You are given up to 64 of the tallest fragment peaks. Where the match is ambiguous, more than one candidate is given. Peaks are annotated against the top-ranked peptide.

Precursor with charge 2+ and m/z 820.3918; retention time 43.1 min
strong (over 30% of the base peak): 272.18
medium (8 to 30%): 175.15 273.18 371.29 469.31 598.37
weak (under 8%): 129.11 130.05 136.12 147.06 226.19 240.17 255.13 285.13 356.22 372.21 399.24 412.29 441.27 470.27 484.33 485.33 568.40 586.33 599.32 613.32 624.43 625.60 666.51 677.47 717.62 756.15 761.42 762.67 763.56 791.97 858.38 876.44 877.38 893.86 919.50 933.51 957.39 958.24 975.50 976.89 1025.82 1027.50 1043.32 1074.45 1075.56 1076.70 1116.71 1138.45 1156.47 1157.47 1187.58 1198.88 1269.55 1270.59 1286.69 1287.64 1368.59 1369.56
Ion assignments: 175.15 (y1); 272.18 (y2); 371.29 (y3); 484.33 (y4); 613.32 (y5); 356.22 (b3); 469.31 (b4); 598.37 (b5); 761.42 (b6); 876.44 (b7); 1027.50 (b8); 1156.47 (b9); 1269.55 (b10); 1368.59 (b11); 255.13 (y2-17); 858.38 (b7-18); 1138.45 (b9-18); 441.27 (a4); 136.12 (imm. Y); 372.21 (y3 13C); 470.27 (b4 13C); 485.33 (y4 13C); 599.32 (b5 13C); 877.38 (b7 13C); 1157.47 (b9 13C); 1270.59 (b10 13C); 1369.56 (b11 13C)
Candidate: AQRIEYDC(triox)ELVPR [fairly confident]
Modified residues: trioxidation on C8 | Elemental formula: C68H110N20O25S | Monoisotopic mass: 1638.7672 Da | Precursor error: +1.1 ppm | Protein's organism: Mus musculus | Order taken from the database: A1-R3

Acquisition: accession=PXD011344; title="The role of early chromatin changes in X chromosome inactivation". Sample organism: Mus musculus. Sample details: strain: TX1072 female embryonic stem cell line or derived clone; material: embryonic stem cell nuclear extract; extract: anti-FLAG immunoprecipitation, on-bead digest. Enzyme used for proteolysis: trypsin. MS instrument: Orbitrap Fusion | fragmentation: HCD. Low-resolution MS/MS; allow 0.5 m/z on fragment masses.